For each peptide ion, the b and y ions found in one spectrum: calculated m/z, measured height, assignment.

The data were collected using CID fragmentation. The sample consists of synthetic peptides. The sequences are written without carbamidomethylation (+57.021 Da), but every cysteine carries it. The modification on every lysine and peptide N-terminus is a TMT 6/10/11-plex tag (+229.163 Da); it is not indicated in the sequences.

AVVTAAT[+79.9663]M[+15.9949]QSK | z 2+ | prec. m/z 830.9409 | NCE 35
301.207 400 b1
376.276 639 y1
400.276 689 b2
460.212 50 y5²⁺
463.308 500 y2
495.730 20 y6²⁺
499.344 829 b3
531.249 170 y7²⁺
581.772 80 y8²⁺
591.366 230 y3
600.392 709 b4
631.307 150 y9²⁺
671.429 749 b5
680.841 80 y10²⁺
738.402 999 y4
742.466 529 b6
919.416 70 y5
923.480 50 b7
990.453 190 y6
1061.490 190 y7
1070.516 90 b8
1162.538 569 y8
1198.574 220 b9
1261.606 230 y9
1285.606 180 b10
1360.674 90 y10

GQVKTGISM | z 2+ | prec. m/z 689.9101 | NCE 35
237.090 10 y2
287.192 40 b1
415.250 120 b2
436.292 200 b4²⁺
482.789 10 y7²⁺
486.816 220 b5²⁺
508.244 10 y5
514.319 120 b3
515.326 809 b6²⁺
571.869 999 b7²⁺
615.385 490 b8²⁺
865.501 150 y6
871.577 60 b4
964.570 90 y7
972.624 60 b5
1029.646 30 b6
1092.628 30 y8
1142.730 20 b7

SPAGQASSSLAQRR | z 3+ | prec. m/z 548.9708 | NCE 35
175.119 120 y1
230.143 150 y3²⁺
265.662 20 y4²⁺
317.202 200 b1
322.204 50 y5²⁺
365.720 50 y6²⁺
409.236 50 y7²⁺
414.255 10 b2
452.752 60 y8²⁺
459.279 20 y3
485.292 380 b3
488.270 70 y9²⁺
530.316 70 y4
542.314 110 b4
580.810 50 y11²⁺
616.329 60 y12²⁺
643.400 50 y5
664.855 999 y13²⁺
670.372 330 b5
730.432 70 y6
735.897 759 b13²⁺
741.409 160 b6
817.464 20 y7
828.441 60 b7
904.496 20 y8
915.473 30 b8
1002.505 30 b9
1186.627 10 b11
1314.685 20 b12

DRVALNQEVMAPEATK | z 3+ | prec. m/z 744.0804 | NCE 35
345.197 40 b1
376.276 90 y1
387.732 160 y5²⁺
423.250 40 y6²⁺
449.769 20 b6²⁺
477.323 120 y2
501.298 30 b2
513.798 30 b7²⁺
548.361 200 y3
578.320 440 b8²⁺
627.854 639 b9²⁺
677.403 90 y4
693.374 899 b10²⁺
723.877 80 y11²⁺
728.893 909 b11²⁺
774.456 999 y5
777.419 30 b12²⁺
780.419 20 y12²⁺
784.488 20 b5
815.937 10 y13²⁺
841.940 130 b13²⁺
845.493 230 y6
865.471 10 y14²⁺
877.459 80 b14²⁺
898.531 20 b6
927.983 40 b15²⁺
943.522 60 y15²⁺
976.534 150 y7
1026.589 20 b7
1075.602 40 y8
1155.632 30 b8
1254.700 50 b9
1385.741 40 b10
1456.778 120 b11

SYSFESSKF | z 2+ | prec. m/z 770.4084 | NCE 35
317.202 130 b1
480.266 110 b2
487.263 20 y6²⁺
523.344 110 y2
530.779 10 y7²⁺
567.298 150 b3
610.376 100 y3
612.311 10 y8²⁺
687.869 999 b8²⁺
697.408 699 y4
714.366 180 b4
826.451 140 y5
843.409 320 b5
930.441 60 b6
973.519 140 y6
1017.473 50 b7
1060.551 210 y7
1223.615 140 y8

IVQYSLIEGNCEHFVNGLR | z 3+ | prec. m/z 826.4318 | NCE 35
288.203 57 y2
343.254 285 b1
345.224 285 y3
353.206 29 y6²⁺
421.735 200 y7²⁺
442.323 428 b2
459.267 428 y4
486.257 57 y8²⁺
558.336 657 y5
566.272 143 y9²⁺
570.381 514 b3
623.293 257 y10²⁺
651.804 856 y11²⁺
705.404 913 y6
716.325 400 y12²⁺
733.445 571 b4
772.867 285 y13²⁺
829.409 29 y14²⁺
842.463 542 y7
872.925 285 y15²⁺
886.946 342 b13²⁺
933.561 999 b6
954.457 200 y16²⁺
960.480 714 b14²⁺
971.506 400 y8
1010.014 285 b15²⁺
1018.486 86 y17²⁺
1046.645 628 b7
1067.035 143 b16²⁺
1068.021 657 y18²⁺
1095.546 257 b17²⁺
1131.536 257 y9
1152.088 114 b18²⁺
1175.687 542 b8
1232.709 114 b9
1245.579 114 y10
1302.601 285 y11
1346.752 114 b10
1431.643 228 y12
1544.727 57 y13
1635.825 86 b12

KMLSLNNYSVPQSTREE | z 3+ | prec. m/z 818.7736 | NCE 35
294.218 10 b1²⁺
359.738 40 b2²⁺
416.280 50 b3²⁺
423.701 80 y7²⁺
433.204 10 y3
459.796 70 b4²⁺
516.338 60 b5²⁺
516.751 30 y9²⁺
534.252 20 y4
573.359 160 b6²⁺
587.428 30 b1
621.284 110 y5
630.381 290 b7²⁺
712.326 470 y12²⁺
718.469 30 b2
749.342 40 y6
755.429 539 b9²⁺
768.868 20 y13²⁺
804.963 70 b10²⁺
831.553 30 b3
846.395 999 y7
917.518 30 b12²⁺
918.585 40 b4
945.464 110 y8
1031.669 40 b5
1032.496 290 y9
1089.609 10 b15²⁺
1145.712 30 b6
1195.559 70 y10
1259.755 20 b7
1309.602 40 y11
1423.645 30 y12
1509.850 10 b9
1608.918 30 b10
1623.761 10 y14